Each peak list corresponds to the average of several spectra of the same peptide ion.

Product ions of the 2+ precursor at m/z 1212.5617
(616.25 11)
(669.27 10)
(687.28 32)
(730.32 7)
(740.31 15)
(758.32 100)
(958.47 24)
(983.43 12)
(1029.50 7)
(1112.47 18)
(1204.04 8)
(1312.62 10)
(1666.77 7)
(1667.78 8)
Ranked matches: {"ADAAATDAAPGAEPDAAPLENTAADK": "90%"}
Elemental formula: C100H158N28O42; Theoretical neutral mass: 2423.1088 Da; Intensity explained: 100%; Bond coverage: 7 of 25
Fragment ions:
mz,ion
958.47,y9
1029.50,y10
1312.62,y13
1666.77,y17
616.25,b7
687.28,b8
758.32,b9
983.43,b12
1112.47,b13
730.32,y7-H2O
669.27,b8-H2O
740.31,b9-H2O
1204.04,prec-NH3 2+
1667.78,y17 M+1

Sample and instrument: Source species: Zea mays. MS2 fragmentation method: CID.